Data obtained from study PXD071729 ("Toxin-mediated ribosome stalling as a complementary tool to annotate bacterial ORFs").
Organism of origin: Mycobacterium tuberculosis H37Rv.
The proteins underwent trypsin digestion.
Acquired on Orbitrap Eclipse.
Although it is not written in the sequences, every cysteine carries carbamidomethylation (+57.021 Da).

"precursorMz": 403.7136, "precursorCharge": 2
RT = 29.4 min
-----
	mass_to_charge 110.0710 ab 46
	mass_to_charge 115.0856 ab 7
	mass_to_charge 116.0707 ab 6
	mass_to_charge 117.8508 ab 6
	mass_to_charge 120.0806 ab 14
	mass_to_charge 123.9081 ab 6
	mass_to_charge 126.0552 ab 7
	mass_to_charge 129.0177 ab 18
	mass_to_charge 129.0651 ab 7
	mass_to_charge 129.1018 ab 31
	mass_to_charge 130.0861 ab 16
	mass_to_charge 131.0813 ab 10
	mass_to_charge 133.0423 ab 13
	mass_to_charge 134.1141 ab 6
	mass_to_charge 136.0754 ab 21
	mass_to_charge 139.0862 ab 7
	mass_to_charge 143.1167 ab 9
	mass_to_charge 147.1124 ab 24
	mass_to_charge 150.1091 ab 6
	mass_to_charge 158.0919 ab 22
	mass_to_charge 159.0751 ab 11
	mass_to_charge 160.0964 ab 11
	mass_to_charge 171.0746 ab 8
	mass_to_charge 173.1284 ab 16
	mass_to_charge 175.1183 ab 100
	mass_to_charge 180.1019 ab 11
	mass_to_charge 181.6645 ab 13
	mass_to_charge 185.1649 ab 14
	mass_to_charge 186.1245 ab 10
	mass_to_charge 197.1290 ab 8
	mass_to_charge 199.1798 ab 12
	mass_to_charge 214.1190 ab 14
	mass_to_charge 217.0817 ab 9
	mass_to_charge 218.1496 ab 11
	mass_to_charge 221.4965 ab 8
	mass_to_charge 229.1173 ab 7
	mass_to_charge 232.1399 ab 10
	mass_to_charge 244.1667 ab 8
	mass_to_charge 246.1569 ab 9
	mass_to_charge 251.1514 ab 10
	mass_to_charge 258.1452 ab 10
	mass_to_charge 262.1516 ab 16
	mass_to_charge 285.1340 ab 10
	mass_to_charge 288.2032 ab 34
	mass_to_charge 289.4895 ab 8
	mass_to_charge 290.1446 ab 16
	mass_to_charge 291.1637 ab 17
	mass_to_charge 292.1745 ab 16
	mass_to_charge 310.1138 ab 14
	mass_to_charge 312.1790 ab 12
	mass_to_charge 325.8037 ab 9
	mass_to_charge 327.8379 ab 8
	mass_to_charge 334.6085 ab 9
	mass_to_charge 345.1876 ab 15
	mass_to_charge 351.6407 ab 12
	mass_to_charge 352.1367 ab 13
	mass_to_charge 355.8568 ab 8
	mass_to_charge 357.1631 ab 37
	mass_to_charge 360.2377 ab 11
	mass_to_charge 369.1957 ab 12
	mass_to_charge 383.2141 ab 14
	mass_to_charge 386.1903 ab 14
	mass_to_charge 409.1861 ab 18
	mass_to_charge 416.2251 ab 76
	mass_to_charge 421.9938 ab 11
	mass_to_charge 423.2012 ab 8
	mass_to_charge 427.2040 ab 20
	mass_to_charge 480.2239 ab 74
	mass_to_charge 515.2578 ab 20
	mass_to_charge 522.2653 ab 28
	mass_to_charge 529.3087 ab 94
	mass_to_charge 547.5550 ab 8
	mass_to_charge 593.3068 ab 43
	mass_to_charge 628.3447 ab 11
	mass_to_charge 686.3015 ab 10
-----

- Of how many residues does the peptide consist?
  8 amino acid residues.

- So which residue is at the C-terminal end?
  R, arginine.

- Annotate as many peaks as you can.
  175.1183 [y(1) +R], 262.1516 [y(2) +S], 409.1861 [y(3) +M[Oxidation]], 480.2239 [y(4) +A], 593.3068 [y(5) +L], 214.1190 [b(3) +GGV], 158.0919 [y(1)-NH3], 345.1876 [y(3)-CH4SO], 416.2251 [y(4)-CH4SO], 529.3087 [y(5)-CH4SO], 186.1245 [a(3)]

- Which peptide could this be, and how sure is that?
  1. GGVLAM[Oxidation]SR: 0.99